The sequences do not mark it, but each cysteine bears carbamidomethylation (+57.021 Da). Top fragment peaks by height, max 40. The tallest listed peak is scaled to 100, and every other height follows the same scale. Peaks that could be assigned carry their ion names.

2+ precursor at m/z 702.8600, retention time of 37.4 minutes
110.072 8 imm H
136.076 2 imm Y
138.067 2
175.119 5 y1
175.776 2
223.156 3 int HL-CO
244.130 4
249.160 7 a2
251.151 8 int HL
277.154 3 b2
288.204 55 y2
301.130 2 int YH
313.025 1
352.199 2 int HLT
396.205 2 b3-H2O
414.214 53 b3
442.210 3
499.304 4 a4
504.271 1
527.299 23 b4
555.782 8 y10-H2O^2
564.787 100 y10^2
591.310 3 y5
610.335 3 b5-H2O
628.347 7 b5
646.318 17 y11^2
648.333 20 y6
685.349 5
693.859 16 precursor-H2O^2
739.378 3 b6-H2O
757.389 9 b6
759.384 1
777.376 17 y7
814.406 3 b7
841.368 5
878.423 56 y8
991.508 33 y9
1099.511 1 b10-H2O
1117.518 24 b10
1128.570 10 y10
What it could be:
* IYHLTEGSTDLR - 0.99
Chemical formula: C61H97N17O21
Theoretical neutral mass: 1403.7045 Da
Precursor mass error: +0.7 ppm
Share of listed intensity explained: 95%
Source protein: Apolipoprotein M (APOM, O95445)
Neutral mass: 1403.705 Da
Order taken from the database: S8-D10

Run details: This sample is of Homo sapiens origin. These are HCD spectra.